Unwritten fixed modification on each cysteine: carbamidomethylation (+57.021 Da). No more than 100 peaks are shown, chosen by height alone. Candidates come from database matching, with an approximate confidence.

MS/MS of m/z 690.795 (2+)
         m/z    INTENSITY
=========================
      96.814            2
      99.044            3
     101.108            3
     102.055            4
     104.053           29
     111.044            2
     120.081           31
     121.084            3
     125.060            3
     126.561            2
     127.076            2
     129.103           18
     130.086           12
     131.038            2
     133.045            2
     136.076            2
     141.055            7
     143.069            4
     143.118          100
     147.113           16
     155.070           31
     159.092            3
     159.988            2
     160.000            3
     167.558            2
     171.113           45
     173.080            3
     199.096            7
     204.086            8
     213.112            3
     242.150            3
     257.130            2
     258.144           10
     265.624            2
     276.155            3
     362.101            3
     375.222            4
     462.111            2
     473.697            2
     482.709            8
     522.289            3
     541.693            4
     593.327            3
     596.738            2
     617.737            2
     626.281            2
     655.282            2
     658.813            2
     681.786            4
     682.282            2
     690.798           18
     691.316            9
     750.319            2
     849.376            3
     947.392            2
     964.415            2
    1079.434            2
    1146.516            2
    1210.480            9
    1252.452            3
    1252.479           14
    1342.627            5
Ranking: {"AVMDDFAAFVEK with a calcium ion in place of two protons (+37.947 Da) (unlocalised)": "90%"}
Protein: Albumin (ALB, P02768) | Location: 570-581 | Taxon: Homo sapiens
Annotation:
a2 143.118
b2 171.113
immonium F 120.081
immonium M 104.053
y1-H2O 129.103
p 2+ 690.798
y1 147.113
y1-NH3 130.086
y2-H2O 258.144
y10 1210.480
y8 2+ 482.709
immonium E 102.055
p-H2O 2+ 681.786
y3 375.222
immonium K 101.108
y2 276.155
y4 522.289
y5 593.327
immonium F 13C 121.084
p-H2O 2+ 13C 682.282
y9 1079.434
y10-H2O 2+ 596.738
y8-NH3 947.392
y8 964.415
y11 2+ 655.282
y8-H2O 2+ 473.697

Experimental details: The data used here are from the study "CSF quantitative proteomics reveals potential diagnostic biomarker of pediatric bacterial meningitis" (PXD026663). Source species: Homo sapiens. Sample conditions: material: cerebrospinal fluid. The proteins were cleaved with trypsin. MS/MS acquired on Q Exactive. Note that fragments of known charge are reported as if singly charged.